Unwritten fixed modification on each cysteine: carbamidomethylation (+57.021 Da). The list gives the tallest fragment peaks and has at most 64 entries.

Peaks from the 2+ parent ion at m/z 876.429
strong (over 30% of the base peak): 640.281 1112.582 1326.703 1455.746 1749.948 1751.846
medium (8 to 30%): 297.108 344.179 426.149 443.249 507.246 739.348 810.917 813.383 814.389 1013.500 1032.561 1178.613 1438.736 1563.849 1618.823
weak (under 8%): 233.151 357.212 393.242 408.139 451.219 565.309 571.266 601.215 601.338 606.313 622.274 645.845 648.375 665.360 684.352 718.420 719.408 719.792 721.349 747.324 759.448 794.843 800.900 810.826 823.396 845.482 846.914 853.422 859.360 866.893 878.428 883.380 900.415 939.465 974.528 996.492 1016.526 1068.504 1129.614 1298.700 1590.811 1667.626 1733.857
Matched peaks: y2 297.108, y3 426.149, y4 640.281, y5 739.348, y7 939.465, y8 1068.504, b5 571.266, b6 684.352, b7 813.383, b8 900.415, b9 1013.500, b10 1112.582, b11 1326.703, b12 1455.746, b13 1618.823, y3-H2O 408.139, y4-H2O 622.274, y5-H2O 721.349, b8-NH3 883.380, b12-NH3 1438.736, b13-H2O 2+ 800.900, a11 1298.700, a13 1590.811, precursor 1751.846, internal K[hydroxyisobutyryl]E 344.179, internal VK[hydroxyisobutyryl]E 443.249, internal K[hydroxyisobutyryl]EY 507.246, internal VK[hydroxyisobutyryl]EY 606.313
Proposed sequence: FAHTNIESLVK[hydroxyisobutyryl]EYD (90%)
Molecular formula: C79H118N18O27 | Calculated mass: 1750.8414 Da | Explained intensity: 70% | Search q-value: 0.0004 | Source protein: Protein disulfide-isomerase A3 (Pdia3, P27773) | Taxon: Mus musculus

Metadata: Taxonomy: Mus musculus. Sample conditions: material: kidney. Enzymatic digestion was performed using trypsin. Source instrument: timsTOF Pro. The software merged each recognised isotope cluster into one peak at charge 1.